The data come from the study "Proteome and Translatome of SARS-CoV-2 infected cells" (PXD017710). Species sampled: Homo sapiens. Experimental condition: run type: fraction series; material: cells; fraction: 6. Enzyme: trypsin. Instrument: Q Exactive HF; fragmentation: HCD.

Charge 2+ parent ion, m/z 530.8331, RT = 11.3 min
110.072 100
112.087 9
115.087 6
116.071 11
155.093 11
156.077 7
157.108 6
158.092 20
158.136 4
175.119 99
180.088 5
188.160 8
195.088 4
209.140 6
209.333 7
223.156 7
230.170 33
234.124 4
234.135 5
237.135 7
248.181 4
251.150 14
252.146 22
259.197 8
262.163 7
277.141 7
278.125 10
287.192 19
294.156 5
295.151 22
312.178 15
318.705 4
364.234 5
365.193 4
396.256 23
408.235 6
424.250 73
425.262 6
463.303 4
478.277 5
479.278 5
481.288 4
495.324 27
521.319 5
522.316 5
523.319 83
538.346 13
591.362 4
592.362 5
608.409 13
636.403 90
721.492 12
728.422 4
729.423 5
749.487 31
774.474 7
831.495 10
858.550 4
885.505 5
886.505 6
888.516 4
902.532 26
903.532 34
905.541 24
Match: [TMT6plex]-GHVLLHR, confident
Elemental formula: C45[13C]4H82N15[15N]O10 | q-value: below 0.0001 | Source protein: N(G),N(G)-dimethylarginine dimethylaminohydrolase 1 (DDAH1, O94760) | Residues: 231-237 | Protein's organism: Homo sapiens | Precursor neutral mass: 1059.652 Da | Order not fixed by the main ion series: none
Interpreted peaks: 110.07 imm. H; 175.12 y1; 636.40 b4; 523.32 b3; 424.25 b2; 230.17 intact tag; 749.49 b5; 495.32 a3; 396.26 a2; 295.15 y2-NH3; 158.09 y1-NH3; 287.19 b1; 312.18 y2; 251.15 internal-LH; 538.35 y4; 608.41 a4; 721.49 a5; 112.09 imm. R-NH3; 259.20 a1; 774.47 y6; 237.14 internal-HV; 223.16 internal-LH-CO; 157.11 y1-H2O; 408.24 y3-NH3; 209.14 internal-HV-CO; 425.26 y3; 521.32 y4-NH3; 522.32 precursor-NH3 2+; 364.23 internal-LLH; 463.30 internal-HVLL; 318.71 b4 2+